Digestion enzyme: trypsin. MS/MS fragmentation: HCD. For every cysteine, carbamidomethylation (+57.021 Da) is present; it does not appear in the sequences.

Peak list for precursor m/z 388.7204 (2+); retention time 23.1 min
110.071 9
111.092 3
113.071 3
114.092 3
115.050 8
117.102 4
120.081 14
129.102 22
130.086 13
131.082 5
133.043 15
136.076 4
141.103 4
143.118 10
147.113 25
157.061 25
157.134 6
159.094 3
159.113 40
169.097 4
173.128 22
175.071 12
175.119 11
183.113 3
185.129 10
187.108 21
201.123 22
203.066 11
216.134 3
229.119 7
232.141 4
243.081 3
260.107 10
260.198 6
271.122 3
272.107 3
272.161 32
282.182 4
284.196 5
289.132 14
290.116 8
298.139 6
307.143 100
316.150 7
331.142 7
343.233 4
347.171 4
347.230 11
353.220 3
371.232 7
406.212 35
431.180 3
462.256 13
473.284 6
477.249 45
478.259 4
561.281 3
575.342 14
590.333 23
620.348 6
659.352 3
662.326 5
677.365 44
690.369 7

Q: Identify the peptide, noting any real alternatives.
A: VSLAVCK (confidence 99%)

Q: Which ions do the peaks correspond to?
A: 129.102 [y1-H2O], 130.086 [y1-NH3], 133.043 [C(cam) immonium], 147.113 [y1], 157.134 [int. LA-CO], 159.113 [a2], 169.097 [b2-H2O], 173.128 [int. SL-CO], 183.113 [int. SL-H2O], 185.129 [int. LA], 187.108 [b2], 201.123 [int. SL], 260.107 [int. VC], 272.161 [int. SLA], 282.182 [b3-H2O], 284.196 [int. LAV], 289.132 [y2-H2O], 290.116 [y2-NH3], 307.143 [y2], 331.142 [int. AVC], 343.233 [a4], 353.220 [b4-H2O], 371.232 [b4], 406.212 [y3], 477.249 [y4], 590.333 [y5], 659.352 [y6-H2O], 677.365 [y6]